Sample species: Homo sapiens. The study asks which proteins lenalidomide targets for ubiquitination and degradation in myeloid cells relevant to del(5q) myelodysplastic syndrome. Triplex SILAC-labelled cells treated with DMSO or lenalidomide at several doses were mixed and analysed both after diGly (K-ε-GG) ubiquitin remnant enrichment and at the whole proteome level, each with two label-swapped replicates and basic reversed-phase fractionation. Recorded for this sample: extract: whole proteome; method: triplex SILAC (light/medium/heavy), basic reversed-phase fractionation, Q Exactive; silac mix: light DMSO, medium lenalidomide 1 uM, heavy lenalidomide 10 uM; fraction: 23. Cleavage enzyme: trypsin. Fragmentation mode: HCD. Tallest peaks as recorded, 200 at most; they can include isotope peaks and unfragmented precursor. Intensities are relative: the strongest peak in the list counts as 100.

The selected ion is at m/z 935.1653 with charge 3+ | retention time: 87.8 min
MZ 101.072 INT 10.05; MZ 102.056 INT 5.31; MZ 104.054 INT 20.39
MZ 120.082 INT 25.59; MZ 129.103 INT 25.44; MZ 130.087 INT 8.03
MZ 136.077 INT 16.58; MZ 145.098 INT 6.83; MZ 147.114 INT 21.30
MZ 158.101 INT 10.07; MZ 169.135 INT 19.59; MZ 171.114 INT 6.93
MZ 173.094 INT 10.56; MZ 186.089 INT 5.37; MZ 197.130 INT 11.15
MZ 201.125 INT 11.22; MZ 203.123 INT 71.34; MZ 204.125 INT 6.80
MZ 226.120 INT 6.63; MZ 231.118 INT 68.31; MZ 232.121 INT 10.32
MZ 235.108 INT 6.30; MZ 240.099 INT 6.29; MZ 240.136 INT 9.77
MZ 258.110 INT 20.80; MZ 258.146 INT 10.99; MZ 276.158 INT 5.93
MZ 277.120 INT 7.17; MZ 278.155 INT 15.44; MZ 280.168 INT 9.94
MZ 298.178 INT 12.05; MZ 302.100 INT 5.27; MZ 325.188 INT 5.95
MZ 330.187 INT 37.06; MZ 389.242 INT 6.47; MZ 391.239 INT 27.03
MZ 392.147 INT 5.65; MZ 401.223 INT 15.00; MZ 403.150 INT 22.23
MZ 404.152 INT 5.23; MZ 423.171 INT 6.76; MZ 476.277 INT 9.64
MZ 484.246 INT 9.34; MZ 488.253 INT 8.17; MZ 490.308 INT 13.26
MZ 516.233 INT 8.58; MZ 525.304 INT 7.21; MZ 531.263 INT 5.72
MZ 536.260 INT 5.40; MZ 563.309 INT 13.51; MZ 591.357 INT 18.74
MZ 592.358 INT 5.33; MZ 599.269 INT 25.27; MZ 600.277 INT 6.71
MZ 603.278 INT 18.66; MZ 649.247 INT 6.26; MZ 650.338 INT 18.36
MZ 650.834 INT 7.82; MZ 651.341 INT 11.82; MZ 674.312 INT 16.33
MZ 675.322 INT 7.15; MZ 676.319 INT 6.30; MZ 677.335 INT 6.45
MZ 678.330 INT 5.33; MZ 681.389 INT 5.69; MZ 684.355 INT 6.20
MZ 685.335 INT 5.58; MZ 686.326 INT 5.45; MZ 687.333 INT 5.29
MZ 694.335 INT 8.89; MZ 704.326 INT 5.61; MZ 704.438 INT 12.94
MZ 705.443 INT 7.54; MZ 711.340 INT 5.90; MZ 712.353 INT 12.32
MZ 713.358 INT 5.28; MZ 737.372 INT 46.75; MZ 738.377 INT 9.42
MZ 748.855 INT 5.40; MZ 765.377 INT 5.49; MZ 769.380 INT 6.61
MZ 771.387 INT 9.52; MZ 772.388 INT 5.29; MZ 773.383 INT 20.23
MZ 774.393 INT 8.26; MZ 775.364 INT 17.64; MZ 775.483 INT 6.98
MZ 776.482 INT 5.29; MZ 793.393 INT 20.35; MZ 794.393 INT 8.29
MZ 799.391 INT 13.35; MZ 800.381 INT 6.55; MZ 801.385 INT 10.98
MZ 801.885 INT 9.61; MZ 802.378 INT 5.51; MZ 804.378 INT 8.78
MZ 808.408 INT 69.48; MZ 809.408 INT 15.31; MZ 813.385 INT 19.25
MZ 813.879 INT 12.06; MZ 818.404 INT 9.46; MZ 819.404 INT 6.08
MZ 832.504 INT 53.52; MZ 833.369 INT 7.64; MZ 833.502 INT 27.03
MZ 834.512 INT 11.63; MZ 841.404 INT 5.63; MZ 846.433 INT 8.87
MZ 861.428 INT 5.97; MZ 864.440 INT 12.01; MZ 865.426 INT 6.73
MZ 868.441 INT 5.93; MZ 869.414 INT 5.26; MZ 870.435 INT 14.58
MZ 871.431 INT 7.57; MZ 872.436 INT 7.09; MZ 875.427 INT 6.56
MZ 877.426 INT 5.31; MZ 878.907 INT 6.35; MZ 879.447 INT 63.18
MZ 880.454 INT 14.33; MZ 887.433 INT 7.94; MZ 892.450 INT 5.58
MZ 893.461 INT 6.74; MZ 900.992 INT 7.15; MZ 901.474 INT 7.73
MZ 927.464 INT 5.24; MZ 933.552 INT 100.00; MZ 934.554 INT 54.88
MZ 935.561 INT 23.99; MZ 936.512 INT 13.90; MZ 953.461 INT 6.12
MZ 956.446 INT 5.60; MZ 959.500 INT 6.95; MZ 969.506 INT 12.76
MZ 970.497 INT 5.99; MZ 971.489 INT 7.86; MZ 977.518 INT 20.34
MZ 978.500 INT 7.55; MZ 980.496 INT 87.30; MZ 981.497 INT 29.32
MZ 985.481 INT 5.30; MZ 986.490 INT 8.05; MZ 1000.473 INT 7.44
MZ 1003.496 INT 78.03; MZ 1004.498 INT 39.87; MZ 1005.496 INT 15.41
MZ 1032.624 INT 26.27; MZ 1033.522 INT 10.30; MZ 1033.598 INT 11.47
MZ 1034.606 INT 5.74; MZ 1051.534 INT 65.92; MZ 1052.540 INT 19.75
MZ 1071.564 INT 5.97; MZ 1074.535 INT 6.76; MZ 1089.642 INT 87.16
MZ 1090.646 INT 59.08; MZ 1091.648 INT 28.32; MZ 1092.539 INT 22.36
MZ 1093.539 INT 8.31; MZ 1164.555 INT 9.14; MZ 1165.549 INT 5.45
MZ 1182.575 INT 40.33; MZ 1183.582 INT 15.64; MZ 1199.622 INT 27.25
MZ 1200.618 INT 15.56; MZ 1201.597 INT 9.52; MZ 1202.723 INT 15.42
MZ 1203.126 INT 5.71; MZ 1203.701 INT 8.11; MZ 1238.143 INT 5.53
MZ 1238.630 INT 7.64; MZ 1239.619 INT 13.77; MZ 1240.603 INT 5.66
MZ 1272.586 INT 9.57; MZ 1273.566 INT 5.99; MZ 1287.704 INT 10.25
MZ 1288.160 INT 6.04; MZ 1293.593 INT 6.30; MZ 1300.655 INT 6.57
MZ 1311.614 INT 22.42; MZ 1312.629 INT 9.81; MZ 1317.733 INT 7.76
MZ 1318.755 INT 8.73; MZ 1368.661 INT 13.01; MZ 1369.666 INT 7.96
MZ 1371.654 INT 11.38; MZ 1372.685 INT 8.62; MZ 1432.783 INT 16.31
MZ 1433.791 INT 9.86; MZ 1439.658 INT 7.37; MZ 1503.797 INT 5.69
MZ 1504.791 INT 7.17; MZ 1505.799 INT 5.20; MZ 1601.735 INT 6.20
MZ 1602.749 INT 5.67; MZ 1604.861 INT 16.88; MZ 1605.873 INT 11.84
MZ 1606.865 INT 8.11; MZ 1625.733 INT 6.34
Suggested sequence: MVVASDKSGQPVTADDLGVTGALTVLMK
Chance of being right: 0.99
Error: +8.3 ppm
Bond coverage: 24 of 27
Organism: Homo sapiens
Neutral mass: 2802.474 Da
Order not fixed by the main ion series: M1-V2, K7-S8, P11-V12
Peak assignments: 101.072 is immonium Q, 104.054 is immonium M, 129.103 is y1-H2O, 130.087 is y1-NH3, 145.098 is int(TA-CO), 147.114 is y1, 169.135 is int(PV-CO), 171.114 is int(VA), 173.094 is int(TA), 186.089 is int(GQ), 197.130 is int(PV), 201.125 is int(VT), 203.123 is a2, 204.125 is a2 iso1, 226.120 is int(QP), 231.118 is b2, 232.121 is b2 iso1, 240.136 is int(VAS-H2O), 258.146 is int(VAS), 278.155 is y2, 280.168 is int(PVT-H2O), 298.178 is int(PVT), 302.100 is int(ADD), 325.188 is int(QPV), 330.187 is b3, 391.239 is y3, 401.223 is b4, 403.150 is int(TADD), 404.152 is int(TADD) iso1, 484.246 is int(PVTAD), 488.253 is b5, 490.308 is y4, 591.357 is y5, 592.358 is y5 iso1, 599.269 is int(PVTADD), 600.277 is int(PVTADD) iso1, 603.278 is b6, 704.438 is y6, 705.443 is y6 iso1, 775.483 is y7, 776.482 is y7 iso1, 801.385 is b16++, 801.885 is b16++ iso1, 818.404 is b8, 819.404 is b8 iso1, 832.504 is y8, 833.502 is y8 iso1, 834.512 is y8 iso2, 875.427 is b9, 877.426 is b18-H2O++, 900.992 is y18++, 927.464 is b19-NH3++, 933.552 is y9, 934.554 is y9 iso1, 935.561 is y9 iso2, 985.481 is b10-H2O, 986.490 is b20++, 1003.496 is b10, 1004.498 is b10 iso1, 1005.496 is b10 iso2, 1032.624 is y10, 1089.642 is y11, 1090.646 is y11 iso1, 1091.648 is y11 iso2, 1182.575 is b12-NH3, 1183.582 is b12-NH3 iso1, 1199.622 is b12, 1200.618 is b12 iso1, 1202.723 is y12, 1300.655 is b13, 1317.733 is y13, 1432.783 is y14, 1433.791 is y14 iso1, 1503.797 is y15, 1504.791 is y15 iso1, 1505.799 is y15 iso2, 1601.735 is b16, 1602.749 is b16 iso1, 1604.861 is y16, 1605.873 is y16 iso1, 1606.865 is y16 iso2